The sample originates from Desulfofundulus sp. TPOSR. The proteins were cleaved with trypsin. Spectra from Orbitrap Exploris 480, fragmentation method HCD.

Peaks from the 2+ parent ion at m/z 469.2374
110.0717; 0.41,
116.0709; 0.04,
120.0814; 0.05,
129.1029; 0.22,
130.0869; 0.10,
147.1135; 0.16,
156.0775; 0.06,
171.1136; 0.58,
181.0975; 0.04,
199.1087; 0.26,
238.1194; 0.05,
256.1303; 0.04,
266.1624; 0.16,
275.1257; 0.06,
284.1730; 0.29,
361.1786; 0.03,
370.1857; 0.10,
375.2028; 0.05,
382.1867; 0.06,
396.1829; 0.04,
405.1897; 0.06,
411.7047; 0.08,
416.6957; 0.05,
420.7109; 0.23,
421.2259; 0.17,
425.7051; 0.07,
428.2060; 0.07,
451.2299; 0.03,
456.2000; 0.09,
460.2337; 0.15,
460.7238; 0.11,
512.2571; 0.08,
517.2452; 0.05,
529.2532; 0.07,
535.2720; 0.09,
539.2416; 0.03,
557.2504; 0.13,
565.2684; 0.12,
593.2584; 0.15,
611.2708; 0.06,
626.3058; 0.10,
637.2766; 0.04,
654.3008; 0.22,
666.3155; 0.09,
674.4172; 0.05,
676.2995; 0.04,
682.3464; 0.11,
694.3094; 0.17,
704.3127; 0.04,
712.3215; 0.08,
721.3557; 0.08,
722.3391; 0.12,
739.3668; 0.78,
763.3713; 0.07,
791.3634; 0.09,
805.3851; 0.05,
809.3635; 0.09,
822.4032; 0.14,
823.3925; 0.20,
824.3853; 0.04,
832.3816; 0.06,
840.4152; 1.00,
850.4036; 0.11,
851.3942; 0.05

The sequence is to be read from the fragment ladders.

The precursor at m/z 469.2374 with charge 2+ has a neutral mass of 936.460 Da.

The y ladder begins at 19.018 (water plus a proton) and is read from the C-terminus:
y1 147.1135: +128.0957 = K
y2 284.1730: +137.0595 = H
y4 535.2720: +251.0990 = possibly H + N
y5 682.3464: +147.0744 = F
y6 739.3668: +57.0204 = G
y7 840.4152: +101.0484 = T
Delta (MH+ - last y): 97.05 = P

Start at 1.007 (a proton) and follow the b series from the N-terminus:
b2 199.1087: +198.1014 = possibly P + T
b3 256.1303: +57.0216 = G
b5 517.2452: +261.1149 = possibly F + N
b6 654.3008: +137.0556 = H
b7 791.3634: +137.0626 = H
Remaining mass between the last b ion and MH+ - H2O: 128.09 = K

From b 517.2452, y 535.2720 and the neutral mass: 114.04 = N

PTGFNHHK, calculated mass 936.457 Da, is the peptide that was matched.

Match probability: 0.99
Matched peaks:
immonium H	110.0717
immonium F	120.0814
y1-H2O	129.1029
y1-NH3	130.0869
y1	147.1135
a2	171.1136
b2-H2O	181.0975
b2	199.1087
b3-H2O	238.1194
b3	256.1303
y2-H2O	266.1624
int. HH	275.1257
y2	284.1730
y6^2	370.1857
b7^2	396.1829
y7-H2O^2	411.7047
y7^2	420.7109
int. GFNH	456.2000
prec-H2O^2	460.2337
prec-NH3^2	460.7238
b5	517.2452
y4	535.2720
a6	626.3058
b6-NH3	637.2766
b6	654.3008
y5	682.3464
y6-NH3	722.3391
y6	739.3668
a7	763.3713
b7	791.3634
y7-H2O	822.4032
y7-NH3	823.3925
y7	840.4152